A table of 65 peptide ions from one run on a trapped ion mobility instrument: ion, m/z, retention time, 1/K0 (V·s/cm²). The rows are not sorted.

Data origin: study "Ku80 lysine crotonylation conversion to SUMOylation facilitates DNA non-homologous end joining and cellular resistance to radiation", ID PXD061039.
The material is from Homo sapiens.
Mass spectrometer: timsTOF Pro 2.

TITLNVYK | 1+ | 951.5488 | 20.0 min | 1.148
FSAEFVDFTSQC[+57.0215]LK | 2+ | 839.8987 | 59.7 min | 1.077
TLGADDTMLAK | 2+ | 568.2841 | 22.6 min | 0.901
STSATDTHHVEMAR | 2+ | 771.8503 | 4.0 min | 1.033
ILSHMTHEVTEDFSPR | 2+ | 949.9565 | 26.2 min | 1.192
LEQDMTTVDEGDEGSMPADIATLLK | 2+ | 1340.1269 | 76.0 min | 1.352
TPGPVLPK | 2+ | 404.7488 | 13.1 min | 0.767
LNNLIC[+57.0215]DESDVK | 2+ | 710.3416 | 25.5 min | 0.993
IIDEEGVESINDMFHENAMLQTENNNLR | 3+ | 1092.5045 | 69.5 min | 1.065
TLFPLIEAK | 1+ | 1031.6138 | 54.5 min | 1.208
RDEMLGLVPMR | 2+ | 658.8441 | 39.8 min | 0.960
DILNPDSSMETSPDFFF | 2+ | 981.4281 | 88.2 min | 1.143
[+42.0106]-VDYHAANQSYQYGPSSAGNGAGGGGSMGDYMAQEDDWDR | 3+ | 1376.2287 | 56.0 min | 1.135
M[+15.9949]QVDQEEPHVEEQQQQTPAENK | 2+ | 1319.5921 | 9.4 min | 1.241
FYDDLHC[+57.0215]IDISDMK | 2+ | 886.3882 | 48.8 min | 1.139
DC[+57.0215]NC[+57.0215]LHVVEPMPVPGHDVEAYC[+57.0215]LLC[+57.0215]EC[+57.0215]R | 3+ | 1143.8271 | 61.3 min | 1.111
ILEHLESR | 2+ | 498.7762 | 9.1 min | 0.863
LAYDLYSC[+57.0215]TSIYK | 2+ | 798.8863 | 46.5 min | 1.061
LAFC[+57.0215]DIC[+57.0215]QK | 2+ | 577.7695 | 27.1 min | 0.908
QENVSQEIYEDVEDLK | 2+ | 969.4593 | 62.7 min | 1.168
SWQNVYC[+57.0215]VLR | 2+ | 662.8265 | 46.3 min | 0.953
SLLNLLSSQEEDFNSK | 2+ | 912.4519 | 66.4 min | 1.133
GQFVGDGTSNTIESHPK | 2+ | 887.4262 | 12.0 min | 1.173
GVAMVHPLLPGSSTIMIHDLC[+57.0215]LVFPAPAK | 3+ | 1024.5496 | 79.9 min | 1.265
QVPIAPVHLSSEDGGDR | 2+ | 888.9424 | 26.7 min | 1.079
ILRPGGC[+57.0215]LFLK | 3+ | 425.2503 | 33.0 min | 0.830
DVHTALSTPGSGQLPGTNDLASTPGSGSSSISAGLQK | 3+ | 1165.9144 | 50.4 min | 1.082
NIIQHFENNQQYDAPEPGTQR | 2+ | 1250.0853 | 30.4 min | 1.280
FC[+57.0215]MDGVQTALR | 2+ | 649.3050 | 38.5 min | 0.951
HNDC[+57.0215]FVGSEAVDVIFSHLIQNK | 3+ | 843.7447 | 78.5 min | 1.091
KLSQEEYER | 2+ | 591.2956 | 0.6 min | 0.910
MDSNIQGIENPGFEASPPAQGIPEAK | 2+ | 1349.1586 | 51.2 min | 1.346
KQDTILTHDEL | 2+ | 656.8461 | 20.0 min | 0.974
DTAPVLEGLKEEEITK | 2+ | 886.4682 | 41.1 min | 1.179
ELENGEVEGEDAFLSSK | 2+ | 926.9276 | 41.4 min | 1.125
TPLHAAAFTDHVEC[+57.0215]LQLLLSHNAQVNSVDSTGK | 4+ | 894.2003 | 59.2 min | 1.094
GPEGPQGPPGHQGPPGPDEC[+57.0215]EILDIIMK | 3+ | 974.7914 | 68.7 min | 1.023
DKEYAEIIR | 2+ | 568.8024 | 16.0 min | 0.903
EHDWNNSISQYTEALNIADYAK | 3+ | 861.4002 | 67.0 min | 0.992
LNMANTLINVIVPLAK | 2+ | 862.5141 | 82.9 min | 1.119
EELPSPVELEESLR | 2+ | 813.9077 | 63.6 min | 1.057
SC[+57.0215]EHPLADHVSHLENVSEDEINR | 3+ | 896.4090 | 26.1 min | 0.975
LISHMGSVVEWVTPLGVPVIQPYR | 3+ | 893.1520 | 79.2 min | 0.973
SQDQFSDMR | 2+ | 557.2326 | 10.2 min | 0.884
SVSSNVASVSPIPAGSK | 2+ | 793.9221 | 26.8 min | 1.051
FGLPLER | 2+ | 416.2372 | 35.5 min | 0.803
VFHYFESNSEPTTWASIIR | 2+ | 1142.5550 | 61.4 min | 1.309
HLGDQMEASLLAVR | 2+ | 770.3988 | 44.9 min | 1.056
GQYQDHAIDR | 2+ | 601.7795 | 3.6 min | 0.935
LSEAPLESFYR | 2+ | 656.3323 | 44.1 min | 0.970
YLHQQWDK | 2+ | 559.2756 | 6.6 min | 0.888
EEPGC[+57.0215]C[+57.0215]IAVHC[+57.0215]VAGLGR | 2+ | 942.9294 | 30.1 min | 1.173
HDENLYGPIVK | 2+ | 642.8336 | 19.6 min | 0.961
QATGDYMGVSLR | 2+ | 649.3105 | 29.4 min | 0.957
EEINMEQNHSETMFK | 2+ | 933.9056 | 22.6 min | 1.133
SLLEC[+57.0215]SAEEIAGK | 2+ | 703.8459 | 37.2 min | 0.991
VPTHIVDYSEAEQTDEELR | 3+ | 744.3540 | 34.1 min | 0.912
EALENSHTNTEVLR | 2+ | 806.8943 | 11.1 min | 1.074
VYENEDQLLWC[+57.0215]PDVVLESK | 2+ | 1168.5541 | 73.2 min | 1.271
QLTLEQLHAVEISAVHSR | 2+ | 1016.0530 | 42.2 min | 1.249
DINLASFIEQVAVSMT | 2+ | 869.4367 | 89.4 min | 1.087
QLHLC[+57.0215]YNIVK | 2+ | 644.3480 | 28.1 min | 0.973
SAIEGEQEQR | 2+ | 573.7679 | 0.0 min | 0.861
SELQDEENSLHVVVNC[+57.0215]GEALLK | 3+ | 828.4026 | 70.1 min | 0.967
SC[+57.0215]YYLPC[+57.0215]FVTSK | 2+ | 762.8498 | 50.7 min | 1.025